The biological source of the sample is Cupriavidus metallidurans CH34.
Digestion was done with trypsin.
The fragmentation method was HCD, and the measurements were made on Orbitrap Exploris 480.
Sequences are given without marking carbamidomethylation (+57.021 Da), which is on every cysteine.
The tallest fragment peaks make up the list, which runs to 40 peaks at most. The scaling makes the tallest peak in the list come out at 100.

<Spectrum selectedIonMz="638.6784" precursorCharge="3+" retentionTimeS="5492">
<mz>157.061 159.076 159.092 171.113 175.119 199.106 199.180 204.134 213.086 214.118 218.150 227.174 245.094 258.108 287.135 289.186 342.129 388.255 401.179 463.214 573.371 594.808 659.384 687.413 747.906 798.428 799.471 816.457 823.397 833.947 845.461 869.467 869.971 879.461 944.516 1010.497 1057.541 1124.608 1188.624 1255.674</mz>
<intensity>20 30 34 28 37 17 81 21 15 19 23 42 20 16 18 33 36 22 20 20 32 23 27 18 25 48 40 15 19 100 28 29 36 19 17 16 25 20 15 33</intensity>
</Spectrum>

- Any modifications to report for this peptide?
  Yes. The peptide carries the following: oxidation on M9.

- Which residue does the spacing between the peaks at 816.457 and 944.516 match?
  Observed 128.059, residue mass 128.059, matched to glutamine (Q).

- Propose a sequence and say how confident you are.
  IIVNSQAPM[+15.9949]QELWVAAK 0.99

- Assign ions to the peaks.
  199.180 a2, 227.174 b2, 159.092 Imm-W, 289.186 y3, 594.808 y10^2, 218.150 y2, 388.255 y4, 1124.608 y10-CH4SO, 401.179 internal NSQA, 687.413 y6, 287.135 internal SQA, 944.516 y8, 816.457 y7